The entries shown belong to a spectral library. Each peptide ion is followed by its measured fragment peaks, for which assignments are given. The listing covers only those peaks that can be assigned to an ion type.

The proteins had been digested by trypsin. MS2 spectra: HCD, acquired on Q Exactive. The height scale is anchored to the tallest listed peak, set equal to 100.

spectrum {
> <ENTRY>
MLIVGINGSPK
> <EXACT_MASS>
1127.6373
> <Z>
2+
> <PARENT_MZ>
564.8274
* 84.081 | 7 Imm-K-NH3
* 86.097 | 91 Imm-L/I
* 87.056 | 2 Imm-N
* 104.053 | 25 Imm-M
* 129.102 | 10 y1-H2O+
* 130.086 | 3 y1-NH3+
* 143.118 | 3 internal GI-CO
* 147.113 | 6 y1+
* 171.113 | 2 internal GI
* 172.072 | 2 internal NG
* 185.165 | 17 internal IV-CO
* 199.180 | 9 internal LI-CO
* 213.160 | 6 internal IV
* 217.137 | 100 a2+
* 226.155 | 5 y2-H2O+
* 227.175 | 5 internal LI
* 244.165 | 26 y2+
* 245.132 | 80 b2+
* 259.104 | 2 internal NGS
* 270.181 | 4 internal IVG
* 285.156 | 2 internal GIN
* 331.197 | 4 y3+
* 358.216 | 14 b3+
* 370.208 | 2 y4-H2O+
* 383.266 | 1 internal LIVG
* 388.218 | 4 y4+
* 484.253 | 1 y5-H2O+
* 502.262 | 8 y5+
* 615.347 | 5 y6+
* 654.357 | 4 y7-H2O+
* 672.367 | 39 y7+
* 753.424 | 3 y8-H2O+
* 754.414 | 2 y8-NH3+
* 771.435 | 36 y8+
* 866.509 | 2 y9-H2O+
* 884.519 | 22 y9+
* 997.606 | 3 y10+
}
Est. probability: 99%

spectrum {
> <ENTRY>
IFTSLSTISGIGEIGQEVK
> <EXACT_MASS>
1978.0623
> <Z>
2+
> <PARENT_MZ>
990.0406
* 147.113 | 14 y1+
* 173.128 | 10 internal SL-CO
* 201.123 | 12 internal SL
* 215.138 | 6 internal TI
* 230.113 | 5 internal QE-CO
* 233.165 | 38 a2+
* 246.181 | 9 y2+
* 249.123 | 19 internal FT
* 258.108 | 5 internal QE
* 258.145 | 10 internal ISG
* 261.160 | 30 b2+
* 315.130 | 13 internal GQE
* 344.197 | 9 b3-H2O+
* 357.213 | 6 y3-H2O+
* 362.207 | 15 b3+
* 375.224 | 9 y3+
* 421.245 | 8 a4+
* 431.229 | 41 b4-H2O+
* 449.240 | 13 b4+
* 534.330 | 12 a5+
* 544.314 | 13 b5-H2O+
* 560.304 | 53 y5+
* 562.324 | 5 b5+
* 673.386 | 25 y6+
* 732.395 | 5 b7-H2O+
* 802.429 | 12 y7+
* 859.453 | 59 y8+
* 1029.559 | 53 y10+
* 1116.590 | 100 y11+
* 1229.676 | 26 y12+
* 1330.729 | 31 y13+
* 1417.753 | 58 y14+
* 1530.843 | 10 y15+
* 1617.870 | 9 y16+
* 1618.885 | 13 y16+ M+1
* 1718.906 | 9 y17+
}
Est. probability: 99%

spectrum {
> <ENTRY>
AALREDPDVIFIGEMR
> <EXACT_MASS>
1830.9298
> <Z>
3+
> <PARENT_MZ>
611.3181
* 143.081 | 3 b2+
* 158.092 | 4 y1-NH3+
* 171.112 | 3 internal IG
* 175.119 | 13 y1+
* 185.165 | 7 internal VI-CO
* 187.071 | 2 internal GE
* 213.087 | 6 internal DP
* 213.159 | 4 internal VI
* 233.164 | 20 internal IF-CO
* 261.159 | 7 internal IF
* 289.133 | 9 y2-NH3+
* 306.159 | 31 y2+
* 312.154 | 2 internal PDV
* 412.266 | 2 b4+
* 434.711 | 8 b8++
* 435.203 | 4 y3+
* 475.196 | 5 y4-NH3+
* 484.245 | 6 b9++
* 492.223 | 63 y4+
* 588.280 | 2 y5-NH3+
* 605.307 | 45 y5+
* 656.335 | 38 b6+
* 735.345 | 3 y6-NH3+
* 752.374 | 74 y6+
* 865.458 | 18 y7+
* 868.414 | 100 b8+
* 939.490 | 3 a9+
* 967.483 | 57 b9+
* 1052.572 | 9 a10+
* 1080.567 | 21 b10+
* 1199.644 | 4 a11+
* 1227.632 | 5 b11+
}
Est. probability: 99%

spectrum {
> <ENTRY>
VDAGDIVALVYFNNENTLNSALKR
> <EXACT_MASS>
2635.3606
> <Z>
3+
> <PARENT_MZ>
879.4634
* 187.107 | 40 a2+
* 215.102 | 100 b2+
* 244.092 | 76 internal DAG
* 284.196 | 82 internal IVA
* 286.139 | 42 b3+
* 329.181 | 30 internal NTL
* 343.160 | 18 b4+
* 357.176 | 30 internal AGDI
* 359.119 | 76 internal DAGD
* 440.177 | 33 b5-H2O+
* 458.188 | 50 b5+
* 543.277 | 23 a6+
* 571.273 | 36 b6+
* 574.367 | 21 y5+
* 688.410 | 32 y6+
* 760.893 | 26 y13++
* 801.493 | 20 y7+
* 842.424 | 39 y14++
* 842.926 | 47 y14++ M+1
* 891.960 | 23 y15++
* 892.461 | 28 y15++ M+1
* 902.544 | 24 y8+
* 948.501 | 20 y16++
* 949.002 | 26 y16++ M+1
* 984.021 | 31 y17++
* 984.523 | 50 y17++ M+1
* 1016.585 | 46 y9+
* 1033.556 | 26 y18++
* 1034.055 | 39 y18++ M+1
* 1145.628 | 23 y10+
* 1259.670 | 37 y11+
* 1373.712 | 63 y12+
* 1520.779 | 63 y13+
* 1683.845 | 76 y14+
* 1782.912 | 25 y15+
}
Est. probability: 99%